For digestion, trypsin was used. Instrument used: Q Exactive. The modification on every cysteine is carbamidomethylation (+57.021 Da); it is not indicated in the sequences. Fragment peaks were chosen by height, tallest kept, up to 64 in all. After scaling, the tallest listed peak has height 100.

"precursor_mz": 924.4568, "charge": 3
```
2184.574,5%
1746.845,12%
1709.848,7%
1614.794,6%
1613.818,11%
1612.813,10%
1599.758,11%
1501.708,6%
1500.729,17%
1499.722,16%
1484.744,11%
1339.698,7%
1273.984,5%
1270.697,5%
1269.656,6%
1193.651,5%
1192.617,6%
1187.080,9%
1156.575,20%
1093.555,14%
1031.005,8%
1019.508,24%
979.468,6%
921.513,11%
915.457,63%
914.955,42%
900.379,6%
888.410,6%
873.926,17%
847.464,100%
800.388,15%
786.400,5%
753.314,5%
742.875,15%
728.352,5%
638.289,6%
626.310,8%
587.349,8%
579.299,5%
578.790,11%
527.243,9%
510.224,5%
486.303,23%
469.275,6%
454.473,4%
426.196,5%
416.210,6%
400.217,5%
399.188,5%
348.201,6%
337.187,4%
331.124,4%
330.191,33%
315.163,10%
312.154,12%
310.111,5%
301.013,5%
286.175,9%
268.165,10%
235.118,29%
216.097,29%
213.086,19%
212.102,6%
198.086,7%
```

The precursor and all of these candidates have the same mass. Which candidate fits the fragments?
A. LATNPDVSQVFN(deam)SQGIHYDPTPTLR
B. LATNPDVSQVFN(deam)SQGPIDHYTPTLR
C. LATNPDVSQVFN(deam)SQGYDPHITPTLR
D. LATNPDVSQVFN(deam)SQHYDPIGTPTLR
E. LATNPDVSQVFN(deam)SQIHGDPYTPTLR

It's E: LATNPDVSQVFN(deam)SQIHGDPYTPTLR. b and y ion matches: 12 for A, 12 for B, 12 for C, 12 for D and 16 for E.

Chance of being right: 0.99
What each peak is: y4 486.303 | y5 587.349 | y7 847.464 | y9 1019.508 | y10 1156.575 | y10(2+) 578.790 | y11 1269.656 | y13 1484.744 | y13(2+) 742.875 | y14 1599.758 | y14(2+) 800.388 | y15 1746.845 | y15(2+) 873.926 | y18(2+) 1031.005 | b3 286.175 | b4 400.217 | y4-17 469.275 | y16-17(2+) 914.955 | b3-18 268.165 | internal-TN-18 198.086 | internal-NP 212.102 | internal-PD 213.086 | internal-TN 216.097 | internal-HGD 310.111 | internal-PDV 312.154 | internal-VSQ 315.163 | internal-N(deam)SQ 331.124 | internal-PDVS 399.188 | internal-NPDV 426.196 | internal-PDVSQ 527.243 | internal-PDVSQV 626.310 | y16-17(2+) iso1 915.457